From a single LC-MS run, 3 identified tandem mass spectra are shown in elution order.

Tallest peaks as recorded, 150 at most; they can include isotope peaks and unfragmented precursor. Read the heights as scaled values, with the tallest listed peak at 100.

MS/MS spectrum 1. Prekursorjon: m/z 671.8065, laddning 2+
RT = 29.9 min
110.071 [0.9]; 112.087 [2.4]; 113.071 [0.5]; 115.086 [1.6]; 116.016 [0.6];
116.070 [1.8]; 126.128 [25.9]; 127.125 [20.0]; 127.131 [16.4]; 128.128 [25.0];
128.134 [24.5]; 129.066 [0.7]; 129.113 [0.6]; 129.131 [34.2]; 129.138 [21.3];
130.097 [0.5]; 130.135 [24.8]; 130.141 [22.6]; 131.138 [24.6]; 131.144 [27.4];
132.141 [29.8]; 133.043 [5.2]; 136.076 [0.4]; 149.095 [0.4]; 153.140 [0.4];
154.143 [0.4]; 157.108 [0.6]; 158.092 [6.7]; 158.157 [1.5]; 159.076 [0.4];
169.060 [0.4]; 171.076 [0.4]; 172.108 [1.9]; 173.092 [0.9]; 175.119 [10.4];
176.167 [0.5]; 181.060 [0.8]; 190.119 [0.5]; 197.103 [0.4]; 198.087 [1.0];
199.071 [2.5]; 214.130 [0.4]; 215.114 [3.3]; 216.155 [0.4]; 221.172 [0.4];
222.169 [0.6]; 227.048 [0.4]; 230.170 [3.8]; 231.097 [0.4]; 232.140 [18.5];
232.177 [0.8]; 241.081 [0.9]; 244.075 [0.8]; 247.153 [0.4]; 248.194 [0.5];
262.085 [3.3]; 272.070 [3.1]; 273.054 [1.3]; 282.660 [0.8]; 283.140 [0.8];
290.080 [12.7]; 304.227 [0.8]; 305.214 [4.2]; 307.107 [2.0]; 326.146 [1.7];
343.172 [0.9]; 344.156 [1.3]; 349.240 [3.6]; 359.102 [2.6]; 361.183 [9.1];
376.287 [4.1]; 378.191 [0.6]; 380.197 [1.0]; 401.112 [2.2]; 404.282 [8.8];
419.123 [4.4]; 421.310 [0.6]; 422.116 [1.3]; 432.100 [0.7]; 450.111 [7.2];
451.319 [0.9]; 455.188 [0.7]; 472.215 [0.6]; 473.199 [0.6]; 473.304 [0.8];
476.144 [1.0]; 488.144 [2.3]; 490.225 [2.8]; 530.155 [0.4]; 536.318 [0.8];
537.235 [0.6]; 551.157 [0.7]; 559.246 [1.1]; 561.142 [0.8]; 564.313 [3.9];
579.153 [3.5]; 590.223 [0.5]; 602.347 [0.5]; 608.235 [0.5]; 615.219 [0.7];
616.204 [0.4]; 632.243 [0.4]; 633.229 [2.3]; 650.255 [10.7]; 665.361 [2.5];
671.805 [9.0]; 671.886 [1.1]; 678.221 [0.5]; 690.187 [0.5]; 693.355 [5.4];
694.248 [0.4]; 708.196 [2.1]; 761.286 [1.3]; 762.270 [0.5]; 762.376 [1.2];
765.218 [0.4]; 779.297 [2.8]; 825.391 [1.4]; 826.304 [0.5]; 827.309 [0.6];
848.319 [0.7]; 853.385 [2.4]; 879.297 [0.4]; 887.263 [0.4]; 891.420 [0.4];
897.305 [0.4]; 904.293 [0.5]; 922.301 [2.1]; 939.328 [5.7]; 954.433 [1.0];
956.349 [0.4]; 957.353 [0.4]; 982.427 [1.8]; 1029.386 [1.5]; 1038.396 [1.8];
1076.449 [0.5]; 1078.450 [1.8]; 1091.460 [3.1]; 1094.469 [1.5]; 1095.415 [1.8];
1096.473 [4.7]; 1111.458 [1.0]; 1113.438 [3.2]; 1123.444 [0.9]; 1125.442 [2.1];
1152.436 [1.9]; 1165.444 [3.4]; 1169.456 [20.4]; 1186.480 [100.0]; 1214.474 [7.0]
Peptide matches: {"(+304.21)-VC(+57.02)EC(+57.02)EEGR": "near certain"}
Annotation:
112.087	imm. R-NH3
126.128	reporter
127.125	reporter
127.131	reporter
128.128	reporter
128.134	reporter
129.113	imm. R
129.131	reporter
129.138	reporter
130.135	reporter
130.141	reporter
131.138	reporter
131.144	reporter
132.141	reporter
133.043	imm. C(cam)
157.108	y1-H2O
158.092	y1-NH3
175.119	y1
214.130	y2-H2O
215.114	y2-NH3
232.140	y2
305.214	intact tag
343.172	y3-H2O
344.156	y3-NH3
361.183	y3
376.287	a1
401.112	int(EC(+57.02)E-H2O)
404.282	b1
419.123	int(EC(+57.02)E)
432.100	int(C(+57.02)EC(+57.02)-H2O)
450.111	int(C(+57.02)EC(+57.02))
472.215	y4-H2O
473.199	y4-NH3
476.144	int(C(+57.02)EEG)
490.225	y4
536.318	a2
564.313	b2
579.153	int(C(+57.02)EC(+57.02)E)
632.243	y5-H2O
633.229	y5-NH3
650.255	y5
665.361	a3
671.805	precursor²⁺
693.355	b3
761.286	y6-H2O
762.270	y6-NH3
779.297	y6
825.391	a4
853.385	b4
922.301	y7-NH3
939.328	y7
954.433	a5
982.427	b5

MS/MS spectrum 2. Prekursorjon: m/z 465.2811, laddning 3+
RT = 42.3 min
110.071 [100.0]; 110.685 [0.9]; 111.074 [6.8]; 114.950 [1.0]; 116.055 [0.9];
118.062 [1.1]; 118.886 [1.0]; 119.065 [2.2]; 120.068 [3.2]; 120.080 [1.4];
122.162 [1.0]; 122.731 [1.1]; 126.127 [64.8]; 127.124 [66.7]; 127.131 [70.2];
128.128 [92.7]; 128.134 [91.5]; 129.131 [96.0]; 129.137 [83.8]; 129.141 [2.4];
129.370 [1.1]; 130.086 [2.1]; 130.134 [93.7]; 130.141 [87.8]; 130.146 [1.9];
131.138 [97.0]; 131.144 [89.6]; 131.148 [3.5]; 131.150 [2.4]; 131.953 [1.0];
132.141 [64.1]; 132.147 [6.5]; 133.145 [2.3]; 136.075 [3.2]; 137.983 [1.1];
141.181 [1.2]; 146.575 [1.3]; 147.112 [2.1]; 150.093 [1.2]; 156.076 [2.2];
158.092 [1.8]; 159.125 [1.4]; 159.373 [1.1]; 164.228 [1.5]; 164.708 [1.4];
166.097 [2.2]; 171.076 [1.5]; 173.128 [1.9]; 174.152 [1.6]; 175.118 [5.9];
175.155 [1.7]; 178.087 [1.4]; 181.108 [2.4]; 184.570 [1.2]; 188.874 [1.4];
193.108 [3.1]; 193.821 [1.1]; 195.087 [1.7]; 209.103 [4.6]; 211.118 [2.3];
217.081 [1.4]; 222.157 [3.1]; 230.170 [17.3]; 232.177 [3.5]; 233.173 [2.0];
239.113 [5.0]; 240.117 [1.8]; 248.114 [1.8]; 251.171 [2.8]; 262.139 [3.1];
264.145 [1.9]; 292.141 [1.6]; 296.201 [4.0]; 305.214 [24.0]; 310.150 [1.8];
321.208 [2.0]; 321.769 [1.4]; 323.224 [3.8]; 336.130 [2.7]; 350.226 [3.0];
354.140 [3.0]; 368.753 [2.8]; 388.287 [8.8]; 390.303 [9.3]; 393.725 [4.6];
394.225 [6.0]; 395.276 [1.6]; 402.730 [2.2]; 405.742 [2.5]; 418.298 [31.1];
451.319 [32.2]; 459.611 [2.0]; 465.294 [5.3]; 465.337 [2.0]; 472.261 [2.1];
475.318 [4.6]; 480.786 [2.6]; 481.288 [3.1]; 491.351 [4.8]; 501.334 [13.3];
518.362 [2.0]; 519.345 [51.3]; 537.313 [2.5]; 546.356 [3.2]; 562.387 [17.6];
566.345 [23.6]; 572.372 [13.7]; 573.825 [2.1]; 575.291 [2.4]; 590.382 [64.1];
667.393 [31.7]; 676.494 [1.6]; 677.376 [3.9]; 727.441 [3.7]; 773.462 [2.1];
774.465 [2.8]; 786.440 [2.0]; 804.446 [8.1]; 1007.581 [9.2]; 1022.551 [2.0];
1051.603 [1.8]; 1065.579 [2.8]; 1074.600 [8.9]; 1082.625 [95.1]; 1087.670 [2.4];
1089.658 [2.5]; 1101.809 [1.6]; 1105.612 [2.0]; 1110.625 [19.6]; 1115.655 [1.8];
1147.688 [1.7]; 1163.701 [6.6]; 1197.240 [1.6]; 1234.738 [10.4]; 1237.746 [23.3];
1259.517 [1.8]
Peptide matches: {"(+304.21)-LTAHTDK(+304.21)": "near certain"}
Annotation:
110.071	imm. H
111.074	imm. H 13C
126.127	reporter
127.124	reporter
127.131	reporter
128.128	reporter
128.134	reporter
129.131	reporter
129.137	reporter
129.141	reporter
130.134	reporter
130.141	reporter
130.146	reporter
131.138	reporter
131.144	reporter
131.148	reporter
131.150	reporter
132.141	reporter
132.147	reporter
133.145	reporter
181.108	int(AH-CO)
209.103	int(AH)
211.118	int(HT-CO)
217.081	int(TD)
239.113	int(HT)
240.117	int(HT) 13C
292.141	int(TAH-H2O)
305.214	intact tag
310.150	int(TAH)
336.130	int(HTD-H2O)
354.140	int(HTD)
390.303	a1
393.725	y4-H2O²⁺
402.730	y4²⁺
405.742	b5-H2O²⁺
418.298	b1
451.319	y1
472.261	b6²⁺
491.351	a2
501.334	b2-H2O
519.345	b2
562.387	a3
566.345	y2
572.372	b3-H2O
590.382	b3
667.393	y3
727.441	b4
786.440	y4-H2O
804.446	y4

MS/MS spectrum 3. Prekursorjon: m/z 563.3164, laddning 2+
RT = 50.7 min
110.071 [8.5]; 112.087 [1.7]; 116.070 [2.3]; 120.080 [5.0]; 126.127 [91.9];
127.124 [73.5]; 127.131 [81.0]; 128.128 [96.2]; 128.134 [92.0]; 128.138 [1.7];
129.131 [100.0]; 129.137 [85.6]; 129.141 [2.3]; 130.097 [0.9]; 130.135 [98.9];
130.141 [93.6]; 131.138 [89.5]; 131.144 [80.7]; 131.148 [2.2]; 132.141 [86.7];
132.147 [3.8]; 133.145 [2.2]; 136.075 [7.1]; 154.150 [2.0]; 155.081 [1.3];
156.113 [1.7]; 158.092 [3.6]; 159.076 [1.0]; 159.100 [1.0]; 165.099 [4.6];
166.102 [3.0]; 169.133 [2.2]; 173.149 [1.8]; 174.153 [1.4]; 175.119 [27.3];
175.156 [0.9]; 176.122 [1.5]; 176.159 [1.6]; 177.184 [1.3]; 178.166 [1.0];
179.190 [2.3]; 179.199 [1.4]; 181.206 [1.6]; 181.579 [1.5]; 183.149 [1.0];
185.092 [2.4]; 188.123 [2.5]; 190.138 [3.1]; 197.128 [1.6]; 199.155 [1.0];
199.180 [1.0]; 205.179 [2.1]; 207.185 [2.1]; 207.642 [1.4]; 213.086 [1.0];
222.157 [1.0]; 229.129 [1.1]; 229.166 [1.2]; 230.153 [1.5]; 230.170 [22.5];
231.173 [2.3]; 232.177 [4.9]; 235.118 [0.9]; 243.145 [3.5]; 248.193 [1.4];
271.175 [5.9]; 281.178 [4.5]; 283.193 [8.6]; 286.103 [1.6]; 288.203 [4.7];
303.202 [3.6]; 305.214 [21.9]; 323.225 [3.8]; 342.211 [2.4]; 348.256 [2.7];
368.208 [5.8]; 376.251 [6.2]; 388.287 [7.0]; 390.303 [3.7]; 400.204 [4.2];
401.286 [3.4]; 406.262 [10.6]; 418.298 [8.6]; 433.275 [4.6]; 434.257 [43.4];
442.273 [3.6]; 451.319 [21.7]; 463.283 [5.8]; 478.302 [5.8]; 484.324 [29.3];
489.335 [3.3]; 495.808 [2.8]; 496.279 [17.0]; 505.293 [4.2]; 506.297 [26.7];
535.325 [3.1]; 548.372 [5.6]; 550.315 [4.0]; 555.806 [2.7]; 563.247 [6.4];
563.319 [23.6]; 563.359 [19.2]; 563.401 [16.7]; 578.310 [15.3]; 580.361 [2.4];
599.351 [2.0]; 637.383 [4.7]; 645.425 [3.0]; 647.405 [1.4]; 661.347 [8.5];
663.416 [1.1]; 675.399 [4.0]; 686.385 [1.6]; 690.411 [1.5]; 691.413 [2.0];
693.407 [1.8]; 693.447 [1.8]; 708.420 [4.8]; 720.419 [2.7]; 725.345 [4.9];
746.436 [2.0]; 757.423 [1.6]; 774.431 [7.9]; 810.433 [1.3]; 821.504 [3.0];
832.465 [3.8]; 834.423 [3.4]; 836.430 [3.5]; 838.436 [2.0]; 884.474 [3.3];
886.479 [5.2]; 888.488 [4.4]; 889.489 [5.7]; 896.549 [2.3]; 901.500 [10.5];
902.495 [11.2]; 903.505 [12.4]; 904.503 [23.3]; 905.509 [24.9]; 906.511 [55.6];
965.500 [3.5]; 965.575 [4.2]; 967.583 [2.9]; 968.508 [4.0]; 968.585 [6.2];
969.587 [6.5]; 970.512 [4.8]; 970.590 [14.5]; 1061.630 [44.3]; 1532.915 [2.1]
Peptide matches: {"(+304.21)-ASDM(+15.99)LIR": "very likely"}
Annotation:
112.087	imm. R-NH3
126.127	reporter
127.124	reporter
127.131	reporter
128.128	reporter
128.134	reporter
128.138	reporter
129.131	reporter
129.137	reporter
129.141	reporter
130.135	reporter
130.141	reporter
131.138	reporter
131.144	reporter
131.148	reporter
132.141	reporter
132.147	reporter
133.145	reporter
158.092	y1-NH3
175.119	y1
176.122	y1 13C
271.175	y2-NH3
288.203	y2
305.214	intact tag
348.256	a1
376.251	b1
401.286	y3
463.283	b2
484.324	y4-CH4SO
550.315	a3
563.319	precursor²⁺
578.310	b3
599.351	y5-CH4SO
661.347	b4-CH4SO
686.385	y6-CH4SO
725.345	b4
774.431	b5-CH4SO
810.433	a5
838.436	b5

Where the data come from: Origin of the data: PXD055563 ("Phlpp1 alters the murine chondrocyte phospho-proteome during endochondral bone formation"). The sample originates from Mus musculus. Sample details: material: chondrocytes; extract: total protein (unenriched); fraction: 09. Cleaved with trypsin. The mass spectrometer was Orbitrap Fusion Lumos.